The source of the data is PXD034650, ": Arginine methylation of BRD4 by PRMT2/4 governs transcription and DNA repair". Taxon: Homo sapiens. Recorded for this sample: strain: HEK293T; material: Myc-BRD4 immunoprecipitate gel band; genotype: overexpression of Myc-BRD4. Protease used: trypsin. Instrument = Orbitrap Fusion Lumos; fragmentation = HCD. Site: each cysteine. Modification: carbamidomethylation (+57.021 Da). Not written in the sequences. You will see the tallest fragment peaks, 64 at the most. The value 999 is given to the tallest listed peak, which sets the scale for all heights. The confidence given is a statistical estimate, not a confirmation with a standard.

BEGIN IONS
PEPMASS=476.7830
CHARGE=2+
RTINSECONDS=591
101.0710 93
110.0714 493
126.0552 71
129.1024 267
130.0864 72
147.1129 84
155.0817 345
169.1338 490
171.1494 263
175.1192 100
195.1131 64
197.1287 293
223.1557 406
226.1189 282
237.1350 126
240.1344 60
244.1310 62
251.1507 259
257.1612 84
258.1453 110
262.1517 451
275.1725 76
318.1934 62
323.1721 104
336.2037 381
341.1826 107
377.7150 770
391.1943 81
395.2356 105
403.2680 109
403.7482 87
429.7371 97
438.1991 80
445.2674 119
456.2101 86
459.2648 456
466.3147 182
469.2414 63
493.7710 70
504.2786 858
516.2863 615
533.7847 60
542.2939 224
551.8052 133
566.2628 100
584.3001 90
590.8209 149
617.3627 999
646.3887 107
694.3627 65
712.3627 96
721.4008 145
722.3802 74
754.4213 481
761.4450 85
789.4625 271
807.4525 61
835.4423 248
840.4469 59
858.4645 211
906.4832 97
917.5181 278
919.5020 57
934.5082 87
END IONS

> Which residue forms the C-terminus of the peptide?
Arginine, i.e. R.

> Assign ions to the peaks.
110.0714: immonium H, 171.1494: a2, 175.1192: y1, 244.1310: y4-NH3^2, 262.1517: y2, 318.1934: b3-H2O, 336.2037: b3, 377.7150: y6^2, 391.1943: y3, 504.2786: y4, 617.3627: y5, 754.4213: y6

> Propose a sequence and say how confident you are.
VVHIIQ(+0.98)SR (confident)

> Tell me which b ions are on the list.
b3.

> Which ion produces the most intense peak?
m/z 617.3627 represents y5, namely the last 5 residues (IIQSR), charge 1+.

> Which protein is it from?
Bromodomain-containing protein 4 (BRD4, O60885), residues 633 to 640; it is shared, with other genes numbering 2.

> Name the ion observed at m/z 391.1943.
Assignment for m/z 391.1943: y3, i.e. the last 3 residues (QSR), charge 1+.